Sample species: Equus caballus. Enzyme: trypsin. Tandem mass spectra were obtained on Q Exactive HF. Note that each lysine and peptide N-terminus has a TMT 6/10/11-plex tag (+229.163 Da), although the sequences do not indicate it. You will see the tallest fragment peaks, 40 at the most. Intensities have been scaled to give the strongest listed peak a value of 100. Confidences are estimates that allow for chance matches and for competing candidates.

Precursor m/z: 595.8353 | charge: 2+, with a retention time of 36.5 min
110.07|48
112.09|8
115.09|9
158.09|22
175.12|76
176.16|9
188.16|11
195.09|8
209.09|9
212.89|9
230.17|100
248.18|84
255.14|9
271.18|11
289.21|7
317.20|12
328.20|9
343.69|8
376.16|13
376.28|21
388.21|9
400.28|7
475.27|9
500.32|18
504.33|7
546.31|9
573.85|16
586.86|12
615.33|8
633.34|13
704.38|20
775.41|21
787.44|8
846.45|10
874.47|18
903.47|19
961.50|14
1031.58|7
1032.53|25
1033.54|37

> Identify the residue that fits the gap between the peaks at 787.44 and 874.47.
A residue mass of 87.03, that of serine (S), matches the observed gap of 87.03.

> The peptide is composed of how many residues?
Residue count: 11.

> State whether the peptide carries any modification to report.
No.

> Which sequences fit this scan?
  SSAASAAAGLR, near certain

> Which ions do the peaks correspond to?
immonium R-NH3 (112.09), y1-NH3 (158.09), y1 (175.12), whole tag (230.17), y2-NH3 (271.18), a1 (289.21), b1 (317.20), y3-NH3 (328.20), b3 (475.27), b4 (546.31), b5-H2O (615.33), b5 (633.34), b6 (704.38), b7 (775.41), y9 (787.44), b8 (846.45), y10 (874.47), b9 (903.47)

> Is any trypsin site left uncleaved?
It has none.

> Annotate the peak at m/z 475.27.
The ion at m/z 475.27 is b3, corresponding to the first 3 residues (SSA), charge 1+.